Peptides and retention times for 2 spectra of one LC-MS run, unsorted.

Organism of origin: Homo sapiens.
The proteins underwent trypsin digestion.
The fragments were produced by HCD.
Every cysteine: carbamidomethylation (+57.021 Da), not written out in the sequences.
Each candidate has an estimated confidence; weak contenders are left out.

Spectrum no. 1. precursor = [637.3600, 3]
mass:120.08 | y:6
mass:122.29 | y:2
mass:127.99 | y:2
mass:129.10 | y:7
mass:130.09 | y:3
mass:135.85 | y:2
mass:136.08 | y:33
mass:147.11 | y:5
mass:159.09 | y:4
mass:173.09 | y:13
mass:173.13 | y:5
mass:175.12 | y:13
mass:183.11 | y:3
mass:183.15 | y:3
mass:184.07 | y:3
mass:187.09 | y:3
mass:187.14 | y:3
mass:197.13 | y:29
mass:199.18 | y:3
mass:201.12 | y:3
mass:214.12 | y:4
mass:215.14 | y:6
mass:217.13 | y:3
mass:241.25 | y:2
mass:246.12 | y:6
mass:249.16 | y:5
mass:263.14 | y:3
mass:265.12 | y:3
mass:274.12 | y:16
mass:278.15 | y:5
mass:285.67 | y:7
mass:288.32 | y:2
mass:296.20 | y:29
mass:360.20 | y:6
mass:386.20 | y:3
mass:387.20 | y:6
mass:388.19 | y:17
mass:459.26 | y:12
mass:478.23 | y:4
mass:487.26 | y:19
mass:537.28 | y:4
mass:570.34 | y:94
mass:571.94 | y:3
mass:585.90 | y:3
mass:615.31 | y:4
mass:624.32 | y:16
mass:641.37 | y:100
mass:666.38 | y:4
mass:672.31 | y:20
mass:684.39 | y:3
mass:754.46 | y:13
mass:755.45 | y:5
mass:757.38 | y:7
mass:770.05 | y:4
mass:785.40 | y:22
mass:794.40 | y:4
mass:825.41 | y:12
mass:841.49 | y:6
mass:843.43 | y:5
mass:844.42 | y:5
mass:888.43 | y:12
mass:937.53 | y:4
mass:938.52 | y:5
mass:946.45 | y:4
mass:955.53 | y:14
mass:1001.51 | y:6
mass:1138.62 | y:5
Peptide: LTVPSSVATVNSIAPINAR 99%
Interpreted peaks:
641.37	y6+
570.34	y5+
197.13	b2-H2O+
296.20	b3-H2O+
955.53	precursor++
754.46	y7+
175.12	y1+
173.09	internal-AT
285.67	y5++
360.20	y3+
841.49	y8+
215.14	b2+
1138.62	b12-H2O+
173.13	internal-TV-CO
666.38	b7-H2O+
937.53	b10-H2O+
214.12	internal-VN
684.39	b7+
201.12	internal-TV
187.14	a2+
183.11	internal-TV-H2O
Eluted at 45.1 min

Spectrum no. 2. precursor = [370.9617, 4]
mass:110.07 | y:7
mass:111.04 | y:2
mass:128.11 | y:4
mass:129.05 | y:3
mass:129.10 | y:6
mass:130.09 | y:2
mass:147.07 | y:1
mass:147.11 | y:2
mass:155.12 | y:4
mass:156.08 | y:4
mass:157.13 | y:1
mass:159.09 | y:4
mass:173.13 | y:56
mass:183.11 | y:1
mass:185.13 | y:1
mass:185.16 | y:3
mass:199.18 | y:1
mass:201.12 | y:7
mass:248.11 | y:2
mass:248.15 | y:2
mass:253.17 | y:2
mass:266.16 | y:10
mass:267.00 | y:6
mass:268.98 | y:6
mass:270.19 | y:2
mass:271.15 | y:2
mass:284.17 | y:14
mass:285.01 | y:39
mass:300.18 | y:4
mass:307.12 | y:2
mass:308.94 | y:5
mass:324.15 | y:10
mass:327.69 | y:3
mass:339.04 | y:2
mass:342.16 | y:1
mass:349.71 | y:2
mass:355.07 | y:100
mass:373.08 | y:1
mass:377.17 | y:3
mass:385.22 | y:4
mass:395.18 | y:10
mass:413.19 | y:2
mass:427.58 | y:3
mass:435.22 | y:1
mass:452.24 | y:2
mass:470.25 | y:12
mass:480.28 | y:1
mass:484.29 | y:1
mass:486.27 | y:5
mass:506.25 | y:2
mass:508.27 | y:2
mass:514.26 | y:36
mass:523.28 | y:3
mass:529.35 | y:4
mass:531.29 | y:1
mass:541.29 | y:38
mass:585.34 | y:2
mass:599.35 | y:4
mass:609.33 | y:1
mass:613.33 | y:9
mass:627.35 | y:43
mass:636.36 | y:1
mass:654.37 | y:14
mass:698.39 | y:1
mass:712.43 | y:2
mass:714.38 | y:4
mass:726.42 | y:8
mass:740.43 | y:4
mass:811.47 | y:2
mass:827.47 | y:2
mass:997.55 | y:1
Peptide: TVLRDEIIAWHK 99%
Interpreted peaks:
173.13	a2+
541.29	y4+
514.26	internal-LRDE
654.37	y5+
284.17	y2+
470.25	y3+
266.16	y2-H2O+
395.18	internal-AWH
110.07	Imm-H
201.12	b2+
129.10	y1-H2O+
385.22	internal-LRD
714.38	b6+
159.09	Imm-W
427.58	y10+++
523.28	y4-H2O+
327.69	y5++
147.11	y1+
827.47	b7+
508.27	internal-IAWH
452.24	y3-H2O+
271.15	y4++
130.09	y1-NH3+
585.34	b5+
183.11	b2-H2O+
484.29	internal-VLRD
Eluted at 39.1 min